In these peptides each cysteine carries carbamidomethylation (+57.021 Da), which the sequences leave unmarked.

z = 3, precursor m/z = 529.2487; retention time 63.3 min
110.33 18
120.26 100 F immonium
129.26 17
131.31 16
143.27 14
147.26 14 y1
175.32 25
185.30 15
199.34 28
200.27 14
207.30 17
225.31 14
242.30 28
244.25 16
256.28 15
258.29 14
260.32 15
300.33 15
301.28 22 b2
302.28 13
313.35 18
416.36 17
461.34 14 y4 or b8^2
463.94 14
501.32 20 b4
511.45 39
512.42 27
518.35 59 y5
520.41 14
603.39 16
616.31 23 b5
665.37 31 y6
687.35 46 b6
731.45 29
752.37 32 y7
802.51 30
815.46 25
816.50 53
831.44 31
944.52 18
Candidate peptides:
  HYLSDAFSFGGEQK | 0.99
Modifications: none | Mass error: +2.1 ppm | Cleavages seen: 8 of 13 | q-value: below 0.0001 | Precursor neutral mass: 1584.724 Da

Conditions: The sample was prepared from Salmonella phage SPN3US. The sample: material: cells; medium: M9CA medium with glucose. The proteins were cleaved with trypsin. The experiment used Orbitrap Fusion Lumos as its mass spectrometer. The fragment scans are low resolution (about ±0.5 m/z).